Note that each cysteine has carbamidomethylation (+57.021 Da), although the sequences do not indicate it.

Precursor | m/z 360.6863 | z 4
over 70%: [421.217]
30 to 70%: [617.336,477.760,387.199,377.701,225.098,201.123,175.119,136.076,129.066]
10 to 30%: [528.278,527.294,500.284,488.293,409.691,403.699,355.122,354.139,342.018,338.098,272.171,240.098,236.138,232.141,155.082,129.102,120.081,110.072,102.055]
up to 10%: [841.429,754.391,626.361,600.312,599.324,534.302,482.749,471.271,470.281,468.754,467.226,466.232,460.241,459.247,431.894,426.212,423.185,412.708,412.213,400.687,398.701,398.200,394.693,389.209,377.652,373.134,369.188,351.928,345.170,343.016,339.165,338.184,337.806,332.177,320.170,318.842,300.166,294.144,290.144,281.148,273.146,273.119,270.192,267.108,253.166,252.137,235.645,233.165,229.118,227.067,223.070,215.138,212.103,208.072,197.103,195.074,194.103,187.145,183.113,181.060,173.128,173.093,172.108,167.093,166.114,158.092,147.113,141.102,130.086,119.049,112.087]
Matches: {"EQDLLSHEQKGR": 0.99}
Molecular formula: C59H98N20O22
Calculated mass: 1438.7165 Da
Error: -0.3 ppm
Bonds covered: 8 of 11
From protein: Semenogelin-1 (SEMG1, P04279)
Taxon: Homo sapiens
Fragment matches:
| m/z | ion |
|---|---|
| 102.055 | a1 |
| 110.072 | imm H |
| 112.087 | imm R-NH3 |
| 158.092 | y1-NH3 |
| 172.108 | y3-NH3++ |
| 173.128 | internal LS-CO |
| 175.119 | y1 |
| 183.113 | internal LS-H2O |
| 197.103 | internal SH-CO |
| 201.123 | internal LS |
| 225.098 | internal SH |
| 229.118 | internal DL |
| 232.141 | y2 |
| 236.138 | y4-NH3++ |
| 240.098 | b2-H2O |
| 252.137 | y6+++ |
| 267.108 | internal HE |
| 281.148 | y7+++ |
| 300.166 | y5-H2O++ |
| 318.842 | y8+++ |
| 320.170 | internal LSH-H2O |
| 338.184 | internal LSH |
| 354.139 | internal SHE |
| 355.122 | b3-H2O |
| 369.188 | y6-NH3++ |
| 373.134 | b3 |
| 377.701 | y6++ |
| 412.213 | y7-H2O++ |
| 412.708 | y7-NH3++ |
| 421.217 | y7++ |
| 467.226 | internal LSHE |
| 468.754 | y8-H2O++ |
| 470.281 | y4-H2O |
| 471.271 | y4-NH3 |
| 477.760 | y8++ |
| 488.293 | y4 |
| 534.302 | y9++ |
| 599.324 | y5-H2O |
| 600.312 | y5-NH3 |
| 617.336 | y5 |
| 754.391 | y6 |
| 841.429 | y7 |

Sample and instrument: Source organism: Homo sapiens. Sample details: material: ejaculated spermatozoa. Proteins were subjected to digestion with trypsin. Fragmentation: HCD.